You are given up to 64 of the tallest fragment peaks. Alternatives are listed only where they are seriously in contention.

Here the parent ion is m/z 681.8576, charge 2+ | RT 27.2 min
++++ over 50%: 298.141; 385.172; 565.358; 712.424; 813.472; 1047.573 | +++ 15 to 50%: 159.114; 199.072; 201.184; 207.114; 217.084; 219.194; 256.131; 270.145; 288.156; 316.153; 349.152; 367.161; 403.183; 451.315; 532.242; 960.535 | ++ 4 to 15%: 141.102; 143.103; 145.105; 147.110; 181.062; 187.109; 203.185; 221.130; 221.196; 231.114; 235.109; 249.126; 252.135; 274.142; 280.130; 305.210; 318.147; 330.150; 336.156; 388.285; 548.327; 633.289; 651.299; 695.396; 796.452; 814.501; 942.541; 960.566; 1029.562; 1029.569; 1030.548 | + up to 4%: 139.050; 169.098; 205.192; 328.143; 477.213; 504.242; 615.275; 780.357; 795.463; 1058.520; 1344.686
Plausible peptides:
1. [+42.0106]-SSVSFTFNK[+304.2054] - 99%
Modifications: acetylation on the N-terminus and an iTRAQ 8-plex tag on K9; Precursor error: -9.3 ppm; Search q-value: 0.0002; Precursor neutral mass: 1361.701 Da; Residues the ladder does not order: S1-S2
Interpreted peaks: b2-H2O (199.072) | b2 (217.084) | a3 (288.156) | b3-H2O (298.141) | tag ion (305.210) | b3 (316.153) | internal SFT (336.156) | b4-H2O (385.172) | b4 (403.183) | y1 (451.315) | b5-H2O (532.242) | y2-NH3 (548.327) | y2 (565.358) | b6-H2O (633.289) | b6 (651.299) | y3-NH3 (695.396) | y3 (712.424) | b7-H2O (780.357) | y4-H2O (795.463) | y4-NH3 (796.452) | y4 (813.472) | y5-H2O (942.541) | y5 (960.535) | y6-H2O (1029.569) | y6-NH3 (1030.548) | y6 (1047.573)

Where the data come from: The biological source of the sample is Arachis hypogaea. iTRAQ-labelled peptides pooled, fractionated by high-pH (pH 9.8) reversed-phase HPLC on a Prominence system, fractions analysed on a TripleTOF 5600. Recorded for this sample: run type: fraction series; material: shell; extract: high-pH reversed-phase peptide fraction; itraq channels: mixed treatment conditions. The proteins underwent trypsin digestion. Acquired on TripleTOF 5600.